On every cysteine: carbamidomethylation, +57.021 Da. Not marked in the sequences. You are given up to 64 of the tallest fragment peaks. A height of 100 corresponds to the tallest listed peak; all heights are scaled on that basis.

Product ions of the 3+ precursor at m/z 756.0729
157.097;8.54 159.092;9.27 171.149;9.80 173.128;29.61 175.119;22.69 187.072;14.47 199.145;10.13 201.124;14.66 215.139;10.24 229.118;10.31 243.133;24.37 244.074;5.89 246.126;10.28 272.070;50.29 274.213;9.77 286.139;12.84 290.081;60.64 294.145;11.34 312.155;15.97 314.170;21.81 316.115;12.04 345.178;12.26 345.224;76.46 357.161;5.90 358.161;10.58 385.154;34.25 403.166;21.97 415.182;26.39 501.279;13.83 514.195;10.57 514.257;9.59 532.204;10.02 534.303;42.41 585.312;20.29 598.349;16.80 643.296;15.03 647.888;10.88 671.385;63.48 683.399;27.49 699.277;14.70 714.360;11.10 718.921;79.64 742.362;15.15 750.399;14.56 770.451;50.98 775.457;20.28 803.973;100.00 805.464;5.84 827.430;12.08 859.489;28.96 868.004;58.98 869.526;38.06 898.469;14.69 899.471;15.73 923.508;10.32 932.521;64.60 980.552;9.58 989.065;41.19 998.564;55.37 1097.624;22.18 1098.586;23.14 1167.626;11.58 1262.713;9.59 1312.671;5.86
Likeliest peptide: ECLEQGIAAVKPGRPISDIGR (very high)
Elemental formula: C96H164N30O31S
Bond coverage: 12 of 20
From protein: Methionine aminopeptidase (map, Q1CWM6)
Location: 211-231
Measured neutral mass: 2265.197 Da
Order not shown by the fragments: E1-C2, P12-D18, I19-G20
Fragment matches:
y16^2 803.973
y14^2 718.921
y3 345.224
y18^2 932.521
b2 290.081
y17^2 868.004
b2-H2O 272.070
y10^2 534.303
y19^2 989.065
b3-H2O 385.154
int IS-CO 173.128
y17-NH3^2 859.489
y13^2 683.399
int LE 243.133
y1 175.119
b3 403.166
y15^2 775.457
y11^2 598.349
b6-H2O 699.277
int IS 201.124
parent-NH3^3 750.399
int DIG 286.139
y12^2 647.888
b4-H2O 514.195
y18-H2O^2 923.508
int DI 229.118
int LE-CO 215.139
b4 532.204
y19-NH3^2 980.552

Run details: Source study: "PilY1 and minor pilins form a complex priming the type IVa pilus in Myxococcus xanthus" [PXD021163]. Origin (species): Myxococcus xanthus DK 1622. Sample details: strain: DK1622 derivative. The digestion used trypsin. The experiment used Q Exactive as its mass spectrometer.